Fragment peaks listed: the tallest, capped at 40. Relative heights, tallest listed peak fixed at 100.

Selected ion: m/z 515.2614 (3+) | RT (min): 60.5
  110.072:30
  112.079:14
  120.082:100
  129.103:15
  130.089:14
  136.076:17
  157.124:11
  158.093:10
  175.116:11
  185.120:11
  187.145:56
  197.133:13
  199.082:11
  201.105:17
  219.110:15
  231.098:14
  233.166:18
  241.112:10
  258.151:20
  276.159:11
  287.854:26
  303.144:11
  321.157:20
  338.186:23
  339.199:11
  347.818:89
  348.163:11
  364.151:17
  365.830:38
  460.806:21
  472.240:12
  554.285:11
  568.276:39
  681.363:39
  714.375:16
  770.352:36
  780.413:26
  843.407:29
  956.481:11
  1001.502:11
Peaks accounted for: [(175.116, "y1+"), (338.186, "y2+"), (568.276, "y4+"), (681.363, "y5+"), (780.413, "y6+"), (219.110, "b2+"), (158.093, "y1-NH3+"), (321.157, "y2-NH3+"), (201.105, "b2-H2O+"), (120.082, "immonium F"), (136.076, "immonium Y")]
Top hit: FAETDTVVLTEYR
Confidence in the match: 99%
Chemical formula: C69H106N16O24 | Theoretical neutral mass: 1542.7566 Da | Intensity explained: 35% | Backbone bonds with an ion: 6 of 12 | Species: Corynebacterium glutamicum | Neutral mass: 1542.762 Da | Residues the ladder does not order: F1-A2, E3-V7, T10-E11

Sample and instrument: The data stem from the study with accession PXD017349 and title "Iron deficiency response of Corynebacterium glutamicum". Organism(s): Corynebacterium glutamicum ATCC 13032. Sample conditions: strain: ATCC 13032; genotype: wild type; material: cells; medium: glucose minimal medium; time: late exponential phase; treatment: regular iron; dose: 36 µM iron. enzyme=trypsin. Measurements were performed with TripleTOF 6600 as the instrument.